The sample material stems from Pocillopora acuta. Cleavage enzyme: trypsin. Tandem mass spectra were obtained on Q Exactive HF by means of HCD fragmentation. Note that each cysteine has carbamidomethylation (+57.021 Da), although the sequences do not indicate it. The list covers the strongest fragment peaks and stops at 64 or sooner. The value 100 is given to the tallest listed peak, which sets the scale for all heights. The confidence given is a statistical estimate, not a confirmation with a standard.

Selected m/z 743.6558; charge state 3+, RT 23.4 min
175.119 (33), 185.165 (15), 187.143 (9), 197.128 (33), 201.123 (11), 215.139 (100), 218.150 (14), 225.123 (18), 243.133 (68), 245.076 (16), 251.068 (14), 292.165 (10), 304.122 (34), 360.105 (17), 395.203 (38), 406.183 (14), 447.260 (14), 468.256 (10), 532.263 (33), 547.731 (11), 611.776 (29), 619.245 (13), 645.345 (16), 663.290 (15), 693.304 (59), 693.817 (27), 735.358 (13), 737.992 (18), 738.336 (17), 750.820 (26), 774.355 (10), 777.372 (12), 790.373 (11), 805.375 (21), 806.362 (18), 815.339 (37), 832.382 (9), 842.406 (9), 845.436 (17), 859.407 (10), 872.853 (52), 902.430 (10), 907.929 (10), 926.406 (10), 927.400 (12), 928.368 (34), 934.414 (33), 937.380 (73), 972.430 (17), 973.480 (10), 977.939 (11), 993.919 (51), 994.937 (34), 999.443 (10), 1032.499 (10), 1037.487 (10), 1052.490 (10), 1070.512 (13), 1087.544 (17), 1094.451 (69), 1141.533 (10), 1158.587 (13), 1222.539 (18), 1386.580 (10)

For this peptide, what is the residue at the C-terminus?
That is arginine (R).

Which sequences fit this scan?
ELIEDEDYKCECLHGYR
Est. probability: 99%
Runners-up: none

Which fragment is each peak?
175.12 -> y1+ | 215.14 -> a2+ | 225.12 -> b2-H2O+ | 243.13 -> b2+ | 245.08 -> ED internal | 292.17 -> YK internal | 360.11 -> DED internal | 395.20 -> y3+ | 532.26 -> y4+ | 547.73 -> y8++ | 611.78 -> y9++ | 645.35 -> y5+ | 693.30 -> y10++ | 750.82 -> y11++ | 805.38 -> y6+ | 815.34 -> y12++ | 872.85 -> y13++ | 928.37 -> y14-H2O++ | 934.41 -> y7+ | 937.38 -> y14++ | 993.92 -> y15++ | 1094.45 -> y8+ | 1222.54 -> y9+

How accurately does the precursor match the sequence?
Calculated m/z: 743.6577; error: -2.6 ppm.

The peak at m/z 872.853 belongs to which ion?
You are looking at y13++ at m/z 872.853, which corresponds to the last 13 residues (DEDYKCECLHGYR), charge 2+.

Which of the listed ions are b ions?
b2.

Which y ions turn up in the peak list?
y1, y3, y4, y5, y6, y7, y8, y9, y10, y11, y12, y13, y14 and y15.